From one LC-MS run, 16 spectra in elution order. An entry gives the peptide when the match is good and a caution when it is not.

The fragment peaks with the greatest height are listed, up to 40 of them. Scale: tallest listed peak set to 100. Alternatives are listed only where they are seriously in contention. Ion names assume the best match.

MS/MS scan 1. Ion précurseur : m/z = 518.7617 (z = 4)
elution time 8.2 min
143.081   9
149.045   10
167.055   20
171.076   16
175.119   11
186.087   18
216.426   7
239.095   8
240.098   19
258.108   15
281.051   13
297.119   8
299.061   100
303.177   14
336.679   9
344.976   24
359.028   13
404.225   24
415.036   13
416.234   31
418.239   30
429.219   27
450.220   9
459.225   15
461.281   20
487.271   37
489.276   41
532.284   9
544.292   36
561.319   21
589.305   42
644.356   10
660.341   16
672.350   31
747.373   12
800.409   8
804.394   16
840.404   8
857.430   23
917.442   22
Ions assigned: 175.119 y1, 303.177 y3, 404.225 y4, 532.284 y5, 589.305 y6, 660.341 y7, 747.373 y8, 804.394 y9, 917.442 y10, 459.225 y10^2+, 416.234 b2, 487.271 b3, 544.292 b4, 672.350 b5, 800.409 b6, 857.430 b7, 450.220 y10-18^2+, 840.404 b7-17, 644.356 a5, 143.081 internal P[Oxidation]G-28, 171.076 internal P[Oxidation]G, 186.087 internal GQ, 240.098 internal EAG-18, 258.108 internal EAG
Interpretation: [TMT6plex]-GEAGQQGVAGAP[Oxidation]GSAGQTGAR
Chance of being right: 0.90

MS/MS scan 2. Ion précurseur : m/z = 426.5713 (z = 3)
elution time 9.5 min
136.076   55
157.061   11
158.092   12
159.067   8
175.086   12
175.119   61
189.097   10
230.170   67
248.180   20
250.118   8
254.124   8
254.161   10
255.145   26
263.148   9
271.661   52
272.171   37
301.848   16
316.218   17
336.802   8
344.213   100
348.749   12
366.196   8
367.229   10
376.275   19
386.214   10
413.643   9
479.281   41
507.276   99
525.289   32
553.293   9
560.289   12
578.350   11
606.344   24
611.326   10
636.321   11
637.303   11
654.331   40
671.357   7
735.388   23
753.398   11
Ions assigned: 175.119 y1, 272.171 y2, 271.661 y4^2+, 671.357 y5, 344.213 b1, 507.276 b2, 606.344 b3, 735.388 b4, 158.092 y1-17, 254.161 y2-18, 255.145 y2-17, 525.289 y4-17, 263.148 y4-17^2+, 654.331 y5-17, 753.398 y6-17, 316.218 a1, 479.281 a2, 578.350 a3, 136.076 imm Y, 230.170 cleaved tag
Interpretation: [TMT6plex]-NYVENRPR via the M+1 peak
Chance of being right: 0.99

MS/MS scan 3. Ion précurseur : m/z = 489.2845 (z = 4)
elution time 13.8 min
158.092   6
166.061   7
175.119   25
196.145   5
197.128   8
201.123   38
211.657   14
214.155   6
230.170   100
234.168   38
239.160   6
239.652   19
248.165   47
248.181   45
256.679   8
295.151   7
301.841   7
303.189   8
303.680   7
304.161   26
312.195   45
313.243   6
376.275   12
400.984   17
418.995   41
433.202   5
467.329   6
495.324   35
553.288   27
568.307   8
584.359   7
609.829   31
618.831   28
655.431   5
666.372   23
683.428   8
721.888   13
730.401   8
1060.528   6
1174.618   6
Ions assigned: 175.119 y1, 304.161 y2, 433.202 y3, 553.288 y7^2+, 609.829 y8^2+, 666.372 y9^2+, 730.401 y10^2+, 495.324 b2, 248.165 b2^2+, 312.195 b3^2+, 158.092 y1-17, 721.888 y10-17^2+, 239.160 b2-18^2+, 239.652 b2-17^2+, 303.189 b3-18^2+, 303.680 b3-17^2+, 467.329 a2, 230.170 cleaved tag
Interpretation: K[TMT6plex]HQLLGEK[TMT6plex]EEER
Chance of being right: 0.60
Competing matches: [TMT6plex]-KHQLLGEK[TMT6plex]EEER (confidence 0.30)
The peaks do not settle the modification site.

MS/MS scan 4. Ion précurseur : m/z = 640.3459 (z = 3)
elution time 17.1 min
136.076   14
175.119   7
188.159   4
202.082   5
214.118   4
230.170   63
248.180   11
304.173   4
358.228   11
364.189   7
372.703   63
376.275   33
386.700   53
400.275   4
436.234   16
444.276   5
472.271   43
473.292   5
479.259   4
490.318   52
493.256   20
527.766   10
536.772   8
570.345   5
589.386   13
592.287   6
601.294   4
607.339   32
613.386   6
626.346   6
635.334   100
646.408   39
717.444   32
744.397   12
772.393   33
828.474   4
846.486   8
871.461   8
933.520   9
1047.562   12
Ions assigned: 376.275 y1, 490.318 y2, 589.386 y3, 646.408 y4, 717.444 y5, 846.486 y6, 933.520 y7, 1047.562 y8, 358.228 b1, 472.271 b2, 635.334 b3, 772.393 b4, 386.700 b4^2+, 871.461 b5, 436.234 b5^2+, 493.256 b6^2+, 536.772 b7^2+, 601.294 b8^2+, 473.292 y2-17, 828.474 y6-18, 527.766 b7-18^2+, 592.287 b8-18^2+, 444.276 a2, 607.339 a3, 744.397 a4, 202.082 internal NS, 214.118 internal VN, 136.076 imm Y, 230.170 cleaved tag
Interpretation: [TMT6plex]-QNYHVNSEAGVNK[TMT6plex] via the M+1 peak
Chance of being right: 0.99

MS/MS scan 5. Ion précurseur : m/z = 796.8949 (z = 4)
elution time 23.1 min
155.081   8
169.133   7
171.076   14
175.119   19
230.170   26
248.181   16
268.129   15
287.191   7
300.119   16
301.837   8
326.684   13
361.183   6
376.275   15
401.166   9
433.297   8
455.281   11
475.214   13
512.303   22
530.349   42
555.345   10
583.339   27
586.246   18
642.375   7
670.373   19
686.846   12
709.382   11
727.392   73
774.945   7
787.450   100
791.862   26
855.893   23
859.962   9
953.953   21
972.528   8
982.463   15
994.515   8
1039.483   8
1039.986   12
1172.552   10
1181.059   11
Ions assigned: 175.119 y1, 361.183 y3, 791.862 y16^2+, 855.893 y18^2+, 953.953 y20^2+, 982.463 y21^2+, 1039.483 y22^2+, 1181.059 y25^2+, 287.191 b1, 455.281 b3, 512.303 b4, 583.339 b5, 670.373 b6, 727.392 b7, 994.515 b10, 1172.552 y25-17^2+, 709.382 b7-18, 555.345 a5, 642.375 a6, 155.081 internal GP, 171.076 internal P[Oxidation]G, 268.129 internal GPP[Oxidation], 230.170 cleaved tag, 1039.986 y22^2+ isotope
Interpretation: [TMT6plex]-GPAGASGPP[Oxidation]GLNGPVGAP[Oxidation]GNSGPP[Oxidation]GPSGERGER
Chance of being right: 0.30
Competing matches: another sequence or form (confidence 0.70)

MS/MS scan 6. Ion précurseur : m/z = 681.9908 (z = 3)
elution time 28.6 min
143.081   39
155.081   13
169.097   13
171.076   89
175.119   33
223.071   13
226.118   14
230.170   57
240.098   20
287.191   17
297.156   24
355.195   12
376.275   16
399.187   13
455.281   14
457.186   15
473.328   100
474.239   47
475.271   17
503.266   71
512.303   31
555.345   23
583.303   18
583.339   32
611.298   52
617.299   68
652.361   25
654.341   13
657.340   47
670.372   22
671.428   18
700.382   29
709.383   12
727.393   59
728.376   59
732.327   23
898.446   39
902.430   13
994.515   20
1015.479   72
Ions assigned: 175.119 y1, 617.299 y6, 732.327 y7, 902.430 y9, 1015.479 y10, 503.266 b3, 657.340 b5, 728.376 b6, 898.446 b8, 475.271 a3, 700.382 a6, 226.118 internal PGA, 399.187 internal P[Oxidation]GLD, 230.170 cleaved tag
Interpretation: [TMT6plex]-SGEPGAP[Oxidation]GMP[Oxidation]GLDGAQGER
Chance of being right: 0.70
Competing matches: another sequence or form (confidence 0.30)

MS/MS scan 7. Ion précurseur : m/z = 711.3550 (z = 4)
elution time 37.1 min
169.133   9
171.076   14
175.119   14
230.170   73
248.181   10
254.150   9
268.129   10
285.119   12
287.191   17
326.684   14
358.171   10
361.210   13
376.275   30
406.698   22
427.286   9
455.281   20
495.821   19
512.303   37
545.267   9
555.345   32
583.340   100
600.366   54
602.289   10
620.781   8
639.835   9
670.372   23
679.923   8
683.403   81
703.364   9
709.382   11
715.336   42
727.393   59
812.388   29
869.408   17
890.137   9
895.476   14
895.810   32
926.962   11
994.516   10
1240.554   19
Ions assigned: 175.119 y1, 545.267 y5, 602.289 y6, 715.336 y7, 358.171 y7^2+, 812.388 y8, 406.698 y8^2+, 869.408 y9, 1240.554 y13, 620.781 y13^2+, 287.191 b1, 455.281 b3, 512.303 b4, 583.340 b5, 670.372 b6, 727.393 b7, 994.516 b10, 709.382 b7-18, 427.286 a3, 555.345 a5, 171.076 internal P[Oxidation]G, 254.150 internal GPV, 268.129 internal GPP[Oxidation], 285.119 internal P[Oxidation]GN, 230.170 cleaved tag
Interpretation: [TMT6plex]-GPAGASGPP[Oxidation]GLNGPVGAP[Oxidation]GNSGPP[Oxidation]GPSGER
Chance of being right: 0.35
Competing matches: another sequence or form (confidence 0.65)

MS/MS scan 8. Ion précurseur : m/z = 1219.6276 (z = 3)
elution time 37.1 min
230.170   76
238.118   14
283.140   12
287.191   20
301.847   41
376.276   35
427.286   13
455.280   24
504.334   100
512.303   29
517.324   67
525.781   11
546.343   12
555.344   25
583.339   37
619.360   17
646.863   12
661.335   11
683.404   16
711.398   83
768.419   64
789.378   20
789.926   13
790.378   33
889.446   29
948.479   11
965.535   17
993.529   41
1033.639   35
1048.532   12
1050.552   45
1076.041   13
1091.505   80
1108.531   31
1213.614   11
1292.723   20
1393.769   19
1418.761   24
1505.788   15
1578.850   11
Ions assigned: 376.276 y1, 504.334 y3, 619.360 y4, 1033.639 y6, 517.324 y6^2+, 1292.723 y9, 646.863 y9^2+, 1393.769 y10, 1578.850 y12, 789.926 y12^2+, 948.479 y15^2+, 1076.041 y18^2+, 287.191 b1, 455.280 b3, 512.303 b4, 583.339 b5, 711.398 b6, 768.419 b7, 993.529 b9, 1050.552 b10, 1418.761 b14, 1505.788 b15, 427.286 a3, 555.344 a5, 683.404 a6, 965.535 a9, 1213.614 parent-17^3+, 283.140 internal QGP, 230.170 cleaved tag
Interpretation: [TMT6plex]-GPAGAQGPQGPTGLSGPTGEMGQTGSDGK[TMT6plex]DGAK[TMT6plex] via the M+1 peak
Chance of being right: 0.99

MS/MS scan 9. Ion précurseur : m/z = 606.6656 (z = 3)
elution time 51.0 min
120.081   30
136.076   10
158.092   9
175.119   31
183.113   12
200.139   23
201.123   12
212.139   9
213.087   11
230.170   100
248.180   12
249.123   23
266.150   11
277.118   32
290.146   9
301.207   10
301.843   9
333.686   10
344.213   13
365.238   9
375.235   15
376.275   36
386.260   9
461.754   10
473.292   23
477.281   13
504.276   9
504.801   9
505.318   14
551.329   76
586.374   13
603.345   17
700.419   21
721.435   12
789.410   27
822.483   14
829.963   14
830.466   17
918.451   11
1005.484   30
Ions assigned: 175.119 y1, 375.235 y3, 504.276 y4, 603.345 y5, 789.410 y7, 918.451 y8, 1005.484 y9, 700.419 b4, 158.092 y1-17, 200.139 a2, 586.374 internal LK[TMT6plex]D, 230.170 cleaved tag
Interpretation: NLK[TMT6plex]DLSEGEVESLR
Chance of being right: 0.99

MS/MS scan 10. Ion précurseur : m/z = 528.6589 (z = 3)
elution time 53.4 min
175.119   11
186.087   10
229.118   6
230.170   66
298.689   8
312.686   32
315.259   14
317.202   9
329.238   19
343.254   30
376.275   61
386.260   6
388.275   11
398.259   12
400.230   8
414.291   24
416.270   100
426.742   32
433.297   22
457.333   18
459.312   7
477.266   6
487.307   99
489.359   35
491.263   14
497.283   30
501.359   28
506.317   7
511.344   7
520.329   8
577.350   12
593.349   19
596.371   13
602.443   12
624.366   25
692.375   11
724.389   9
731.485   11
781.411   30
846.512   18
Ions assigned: 376.275 y1, 489.359 y2, 602.443 y3, 731.485 y4, 846.512 y5, 317.202 b1, 416.270 b2, 487.307 b3, 624.366 b4, 312.686 b4^2+, 426.742 b6^2+, 491.263 b7^2+, 398.259 b2-18, 388.275 a2, 459.312 a3, 596.371 a4, 229.118 internal ID, 230.170 cleaved tag
Interpretation: [TMT6plex]-SVAHIDELIK[TMT6plex] via the M+1 peak
Chance of being right: 0.99

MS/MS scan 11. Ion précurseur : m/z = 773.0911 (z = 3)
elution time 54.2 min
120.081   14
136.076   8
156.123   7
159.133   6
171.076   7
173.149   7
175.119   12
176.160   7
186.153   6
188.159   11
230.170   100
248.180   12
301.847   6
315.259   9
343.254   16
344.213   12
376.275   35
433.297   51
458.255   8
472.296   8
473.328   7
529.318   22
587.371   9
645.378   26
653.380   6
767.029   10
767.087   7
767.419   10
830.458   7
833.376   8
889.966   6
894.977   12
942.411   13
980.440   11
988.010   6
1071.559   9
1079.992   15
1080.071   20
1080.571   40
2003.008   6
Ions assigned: 376.275 y1, 653.380 y3, 830.458 y9^2+, 894.977 y10^2+, 988.010 y12^2+, 343.254 b1, 529.318 b3, 889.966 b11^2+, 315.259 a1, 767.087 parent-18^3+, 767.419 parent-17^3+, 136.076 imm Y, 230.170 cleaved tag
Interpretation: [TMT6plex]-LADELK[TMT6plex]QEQENYK[TMT6plex] + a sodium ion in place of a proton (+21.982 Da) (site open)
Chance of being right: 0.90

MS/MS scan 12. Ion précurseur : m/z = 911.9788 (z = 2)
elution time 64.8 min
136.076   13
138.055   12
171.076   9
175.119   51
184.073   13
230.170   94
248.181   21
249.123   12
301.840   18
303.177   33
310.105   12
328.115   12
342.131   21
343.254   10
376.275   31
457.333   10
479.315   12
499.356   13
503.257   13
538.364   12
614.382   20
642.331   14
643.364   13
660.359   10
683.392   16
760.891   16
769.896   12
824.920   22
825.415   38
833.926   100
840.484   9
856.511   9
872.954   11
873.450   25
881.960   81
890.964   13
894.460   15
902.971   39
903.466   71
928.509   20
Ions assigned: 175.119 y1, 303.177 y2, 343.254 b1, 499.356 b2, 614.382 b3, 856.511 b5, 760.891 b11^2+, 824.920 b12^2+, 902.971 parent-18^2+, 903.466 parent-17^2+, 230.170 cleaved tag, 825.415 b12^2+ isotope
Interpretation: [TMT6plex]-IRDLEAELEAEQR + a sodium ion in place of a proton (+21.982 Da) (site open)
Chance of being right: 0.90

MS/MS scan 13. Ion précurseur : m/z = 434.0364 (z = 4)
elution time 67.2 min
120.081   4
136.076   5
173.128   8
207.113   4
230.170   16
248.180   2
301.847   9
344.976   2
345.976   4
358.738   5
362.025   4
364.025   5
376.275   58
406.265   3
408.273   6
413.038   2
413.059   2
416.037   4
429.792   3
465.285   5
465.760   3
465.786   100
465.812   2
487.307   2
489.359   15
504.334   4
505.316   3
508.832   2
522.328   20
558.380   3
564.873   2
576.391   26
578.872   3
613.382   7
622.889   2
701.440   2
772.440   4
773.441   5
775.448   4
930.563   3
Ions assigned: 376.275 y1, 489.359 y2, 576.391 y3, 508.832 y7^2+, 358.738 b2^2+, 408.273 b3^2+, 930.563 b4, 465.786 b4^2+, 522.328 b5^2+, 578.872 b6^2+, 558.380 y3-18, 613.382 b7-18^2+, 230.170 cleaved tag
Interpretation: [TMT6plex]-K[TMT6plex]EVDLLSLK[TMT6plex] via the M+1 peak
Chance of being right: 0.99

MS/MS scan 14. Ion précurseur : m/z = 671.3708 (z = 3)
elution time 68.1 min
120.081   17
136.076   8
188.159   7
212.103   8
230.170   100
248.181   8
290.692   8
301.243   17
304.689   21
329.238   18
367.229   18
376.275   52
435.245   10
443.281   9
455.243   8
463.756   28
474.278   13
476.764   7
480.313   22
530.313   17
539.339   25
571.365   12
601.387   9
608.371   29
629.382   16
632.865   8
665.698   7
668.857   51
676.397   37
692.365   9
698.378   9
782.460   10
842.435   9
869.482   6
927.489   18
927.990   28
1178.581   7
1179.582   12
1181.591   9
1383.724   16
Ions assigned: 376.275 y1, 539.339 y2, 676.397 y3, 1383.724 y9, 692.365 y9^2+, 842.435 y12^2+, 329.238 b1, 443.281 b2, 530.313 b3, 629.382 b4, 301.243 a1, 601.387 a4, 665.698 parent-17^3+, 120.081 imm F, 136.076 imm Y, 230.170 cleaved tag
Interpretation: [TMT6plex]-VNSVPNIVFDHYK[TMT6plex] with a sodium ion in place of a proton (+21.982 Da) (unlocalised)
Chance of being right: 0.90

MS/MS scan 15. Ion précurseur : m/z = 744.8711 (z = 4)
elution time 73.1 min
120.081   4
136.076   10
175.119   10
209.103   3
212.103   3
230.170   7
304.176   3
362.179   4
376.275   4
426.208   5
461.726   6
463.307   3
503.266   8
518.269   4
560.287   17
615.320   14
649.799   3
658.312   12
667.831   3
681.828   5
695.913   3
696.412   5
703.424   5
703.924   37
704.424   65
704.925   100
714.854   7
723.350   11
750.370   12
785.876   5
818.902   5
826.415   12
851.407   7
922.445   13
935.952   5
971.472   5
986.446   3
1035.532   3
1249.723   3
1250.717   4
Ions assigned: -
Interpretation: unassigned

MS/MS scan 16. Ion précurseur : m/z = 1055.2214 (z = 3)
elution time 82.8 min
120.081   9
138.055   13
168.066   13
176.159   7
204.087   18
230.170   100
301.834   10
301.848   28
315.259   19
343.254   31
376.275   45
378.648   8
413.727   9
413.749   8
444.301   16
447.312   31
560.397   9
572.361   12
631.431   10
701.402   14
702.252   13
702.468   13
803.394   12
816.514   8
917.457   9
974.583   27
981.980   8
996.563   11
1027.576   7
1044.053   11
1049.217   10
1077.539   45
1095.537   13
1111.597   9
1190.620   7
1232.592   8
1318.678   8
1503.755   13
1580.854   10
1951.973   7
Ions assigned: 376.275 y1, 447.312 y2, 560.397 y3, 631.431 y4, 702.468 y5, 816.514 y6, 974.583 y8, 1111.597 y9, 1580.854 y13, 1044.053 y17^2+, 343.254 b1, 444.301 b2, 572.361 b3, 701.402 b4, 1077.539 b7, 1190.620 b8, 1318.678 b9, 1095.537 b16^2+, 315.259 a1, 1049.217 parent-18^3+, 120.081 imm F, 230.170 cleaved tag
Interpretation: [TMT6plex]-LTQENFDLQHQVQELDSANAALAK[TMT6plex] with a sodium ion in place of a proton (+21.982 Da); the site is not settled
Chance of being right: 0.90

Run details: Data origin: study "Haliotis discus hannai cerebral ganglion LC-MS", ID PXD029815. Species: Haliotis discus hannai. The study asks why abalone movement behaviour differs between day and night. Cerebral ganglia of Haliotis discus hannai were collected at midnight (group D) and noon (group L) and compared by TMT quantitative proteomics; the labelled peptide mix was fractionated into 10 fractions, each run once. Recorded for this sample: run type: fraction series; material: cerebral ganglion; time of day: 00:00 (group D) and 12:00 (group L) mixed in TMT set. The protease here was trypsin. Mass spectrometer LTQ FT, fragmentation HCD.